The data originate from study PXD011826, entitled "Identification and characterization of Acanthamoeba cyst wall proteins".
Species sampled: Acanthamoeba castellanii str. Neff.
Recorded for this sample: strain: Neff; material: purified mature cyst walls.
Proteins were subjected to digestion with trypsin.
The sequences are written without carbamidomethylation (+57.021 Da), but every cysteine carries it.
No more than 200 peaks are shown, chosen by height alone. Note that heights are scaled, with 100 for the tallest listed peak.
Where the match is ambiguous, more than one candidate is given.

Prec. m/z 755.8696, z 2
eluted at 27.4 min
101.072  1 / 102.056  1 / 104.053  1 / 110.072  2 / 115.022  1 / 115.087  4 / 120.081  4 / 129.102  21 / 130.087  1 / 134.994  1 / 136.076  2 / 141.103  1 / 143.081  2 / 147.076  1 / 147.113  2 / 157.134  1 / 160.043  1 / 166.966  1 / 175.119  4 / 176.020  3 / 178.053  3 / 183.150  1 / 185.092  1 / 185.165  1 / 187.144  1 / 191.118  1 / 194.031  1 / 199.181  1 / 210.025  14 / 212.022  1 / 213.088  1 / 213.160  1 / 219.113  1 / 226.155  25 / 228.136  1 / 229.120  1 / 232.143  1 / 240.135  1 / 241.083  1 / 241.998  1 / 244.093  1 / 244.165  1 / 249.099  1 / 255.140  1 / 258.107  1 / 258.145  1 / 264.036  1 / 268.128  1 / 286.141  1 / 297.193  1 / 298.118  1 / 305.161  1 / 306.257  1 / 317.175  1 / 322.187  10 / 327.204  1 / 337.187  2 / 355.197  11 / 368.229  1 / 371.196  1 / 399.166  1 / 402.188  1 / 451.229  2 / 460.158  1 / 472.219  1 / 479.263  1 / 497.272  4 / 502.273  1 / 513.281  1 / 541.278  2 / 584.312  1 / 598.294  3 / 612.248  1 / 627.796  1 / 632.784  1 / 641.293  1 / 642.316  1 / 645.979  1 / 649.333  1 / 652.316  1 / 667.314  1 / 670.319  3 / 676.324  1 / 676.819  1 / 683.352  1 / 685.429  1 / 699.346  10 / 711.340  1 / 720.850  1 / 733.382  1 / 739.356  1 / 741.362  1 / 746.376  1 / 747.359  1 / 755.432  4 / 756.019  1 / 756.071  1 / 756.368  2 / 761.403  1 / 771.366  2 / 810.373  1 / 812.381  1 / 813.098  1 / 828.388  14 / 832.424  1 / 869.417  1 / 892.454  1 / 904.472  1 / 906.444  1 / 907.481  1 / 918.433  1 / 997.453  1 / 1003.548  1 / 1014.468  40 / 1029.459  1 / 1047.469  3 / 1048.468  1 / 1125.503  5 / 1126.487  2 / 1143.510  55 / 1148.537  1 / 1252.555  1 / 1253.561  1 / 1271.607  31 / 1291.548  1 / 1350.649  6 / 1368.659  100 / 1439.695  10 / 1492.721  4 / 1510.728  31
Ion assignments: y1 175.12; y2 322.19; y3 451.23; y4 598.29; y5 699.35; y6 828.39; y7 1014.47; y8 1143.51; y9 1271.61; y10 1368.66; y11 1439.70; b2 143.08; b3 240.14; b4 368.23; b5 497.27; b6 683.35; y2-NH3 305.16; y6-H2O 810.37; y8-H2O 1125.50; y8-NH3 1126.49; y9-NH3²⁺ 627.80; y10-H2O 1350.65; y10-NH3²⁺ 676.32; y11-H2O²⁺ 711.34; b5-H2O 479.26; a2 115.09; p-NH3²⁺ 747.36; p 1510.73; int. PK 226.16; int. KE 258.15; int. APK 297.19; int. PKE-H2O 337.19; int. PKE 355.20; int. PKEW 541.28; int. PKEWE 670.32; int. PKEWET 771.37; imm(E) 102.06; imm(F) 120.08
Top candidate: AAPKEWETFEFR
How sure: very strong
Modified residues: none
Chemical formula: C71H99N17O20
Calculated mass: 1509.7252 Da
Mass error: -0.4 ppm
Backbone bonds with an ion: 11 of 11
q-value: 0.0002
Measured neutral mass: 1509.725 Da